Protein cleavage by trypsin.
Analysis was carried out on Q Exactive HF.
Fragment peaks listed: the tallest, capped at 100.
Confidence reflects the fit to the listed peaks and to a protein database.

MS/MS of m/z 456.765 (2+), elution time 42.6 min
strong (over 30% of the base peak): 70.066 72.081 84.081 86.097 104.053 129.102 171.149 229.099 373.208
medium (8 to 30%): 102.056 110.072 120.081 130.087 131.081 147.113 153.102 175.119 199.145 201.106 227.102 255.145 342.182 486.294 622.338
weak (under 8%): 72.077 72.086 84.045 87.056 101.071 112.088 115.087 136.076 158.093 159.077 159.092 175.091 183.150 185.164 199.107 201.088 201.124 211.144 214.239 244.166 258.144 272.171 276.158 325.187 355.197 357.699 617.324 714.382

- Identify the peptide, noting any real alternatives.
  * VVPMLPEK, probability 0.99

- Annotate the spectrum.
  72.081 imm(V) | 70.066 imm(P) | 86.097 imm(L/I) | 373.208 y3 | 171.149 a2 | 104.053 imm(M) | 129.102 y1-H2O | 84.081 imm(K-NH3) | 229.099 internal PM | 147.113 y1 | 201.106 internal PM-CO | 130.087 y1-NH3 | 227.102 internal PE | 486.294 y4 | 199.145 b2 | 102.056 imm(E) | 342.182 internal PML | 84.045 imm(E-H2O) | 617.324 y5 | 199.107 internal PE-CO | 357.699 y6²⁺ | 355.197 y3-H2O | 276.158 y2 | 714.382 y6 | 183.150 internal LP-CO | 258.144 y2-H2O | 211.144 internal LP

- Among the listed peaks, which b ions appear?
  b2.

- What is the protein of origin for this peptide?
  Ribonuclease R (rnr, A0A1I7N129, Hyphomicrobium facile), residues 338 to 345 (not unique: other genes encoding it, 1).

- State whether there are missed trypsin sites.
  The peptide contains none.

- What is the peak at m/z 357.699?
  m/z 357.699: y6²⁺, the last 6 residues (PMLPEK), charge 2+.